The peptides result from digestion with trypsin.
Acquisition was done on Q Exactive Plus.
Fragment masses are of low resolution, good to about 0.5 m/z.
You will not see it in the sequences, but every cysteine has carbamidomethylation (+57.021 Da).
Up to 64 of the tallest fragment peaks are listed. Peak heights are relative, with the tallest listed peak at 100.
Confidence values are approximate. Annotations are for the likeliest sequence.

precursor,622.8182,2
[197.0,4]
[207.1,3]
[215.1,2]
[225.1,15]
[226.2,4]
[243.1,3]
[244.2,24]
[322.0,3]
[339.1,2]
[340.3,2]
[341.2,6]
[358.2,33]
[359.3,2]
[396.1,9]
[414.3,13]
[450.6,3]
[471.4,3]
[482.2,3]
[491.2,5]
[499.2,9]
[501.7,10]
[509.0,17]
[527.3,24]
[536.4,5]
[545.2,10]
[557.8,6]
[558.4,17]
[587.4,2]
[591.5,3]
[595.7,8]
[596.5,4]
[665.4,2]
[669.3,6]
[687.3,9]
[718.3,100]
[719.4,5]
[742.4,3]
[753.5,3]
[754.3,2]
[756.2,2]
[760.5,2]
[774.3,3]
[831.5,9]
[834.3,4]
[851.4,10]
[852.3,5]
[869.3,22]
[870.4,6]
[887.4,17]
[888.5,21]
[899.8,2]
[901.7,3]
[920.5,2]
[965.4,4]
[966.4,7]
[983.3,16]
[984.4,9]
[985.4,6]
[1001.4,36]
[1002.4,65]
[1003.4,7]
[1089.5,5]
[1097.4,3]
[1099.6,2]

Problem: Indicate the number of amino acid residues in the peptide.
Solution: Residue count: 11.

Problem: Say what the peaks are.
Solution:
a2+: 215.1
b2-H2O+: 225.1
b2+: 243.1
y2+: 244.2
b3-H2O+: 339.1
y3-NH3+: 341.2
y3+: 358.2
y3+ iso1: 359.3
b4-H2O+: 396.1
b4+: 414.3
y4+: 471.4
y9++: 501.7
b5+: 527.3
y10++: 545.2
y5+: 558.4
b6-H2O+: 669.3
b6+: 687.3
y6+: 718.3
y6+ iso1: 719.4
b7+: 774.3
y7+: 831.5
b8+: 887.4
y8+: 888.5
b9+: 1001.4
y9+: 1002.4
y9+ iso1: 1003.4
y10+: 1089.5

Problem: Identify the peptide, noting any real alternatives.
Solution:
1) (+42.01)-LSNGICSLNPK (prob. 90%)

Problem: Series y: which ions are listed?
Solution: y2, y3, y4, y5, y6, y7, y8, y9 and y10.

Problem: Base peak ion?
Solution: m/z 718.3 is assigned as y6+, that is, the last 6 residues (CSLNPK), charge 1+.

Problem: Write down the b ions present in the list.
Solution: b2, b4, b5, b6, b7, b8 and b9.